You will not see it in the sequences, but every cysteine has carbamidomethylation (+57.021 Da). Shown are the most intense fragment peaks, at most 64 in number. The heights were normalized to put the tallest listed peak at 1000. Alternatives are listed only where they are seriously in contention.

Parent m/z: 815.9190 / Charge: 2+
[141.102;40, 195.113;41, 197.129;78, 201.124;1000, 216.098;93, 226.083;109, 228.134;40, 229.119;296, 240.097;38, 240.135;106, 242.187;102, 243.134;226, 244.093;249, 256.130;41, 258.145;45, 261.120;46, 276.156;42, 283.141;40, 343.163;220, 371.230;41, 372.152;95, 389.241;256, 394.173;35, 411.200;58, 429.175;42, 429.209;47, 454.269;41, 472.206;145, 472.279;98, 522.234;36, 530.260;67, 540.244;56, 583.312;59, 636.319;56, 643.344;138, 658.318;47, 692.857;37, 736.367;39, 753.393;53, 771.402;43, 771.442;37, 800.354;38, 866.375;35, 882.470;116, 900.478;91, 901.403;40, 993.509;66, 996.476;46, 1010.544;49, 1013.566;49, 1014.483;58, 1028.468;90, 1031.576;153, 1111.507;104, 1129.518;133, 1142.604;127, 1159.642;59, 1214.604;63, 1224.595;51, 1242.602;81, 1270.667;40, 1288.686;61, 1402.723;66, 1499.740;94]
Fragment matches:
- y(3), 389.24
- y(9), 1031.58
- y(10), 1159.64
- y(11), 1288.69
- y(12), 1402.72
- b(2), 229.12
- b(3), 343.16
- b(4), 472.21
- b(9), 1028.47
- b(10), 1129.52
- b(11), 1242.60
- b(13), 1499.74
- y(2)-H2O, 243.13
- y(3)-H2O, 371.23
- y(9)-H2O, 1013.57
- y(10)-NH3, 1142.60
- y(11)-H2O, 1270.67
- y(12)-H2O^2, 692.86
- b(10)-H2O, 1111.51
- b(11)-H2O, 1224.60
- a(2), 201.12
- a(11), 1214.60
- internal NE-CO, 216.10
- internal NE-H2O, 226.08
- internal IN, 228.13
- internal KE-H2O, 240.14
- internal LK, 242.19
- internal NE, 244.09
- internal KE, 258.15
- internal NEQ, 372.15
- internal NEQG, 429.18
- internal GNKE, 429.21
- internal KETL, 472.28
Candidate sequences:
1. DINEQGNKETLKEL: 99%
PTMs: none | Elemental formula: C68H115N19O27 | Calculated mass: 1629.8210 Da | Cleavages seen: 8 of 13 | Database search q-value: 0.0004 | Neutral mass: 1629.823 Da

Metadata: Derived from Caenorhabditis elegans. Protein digestion was performed with chymotrypsin.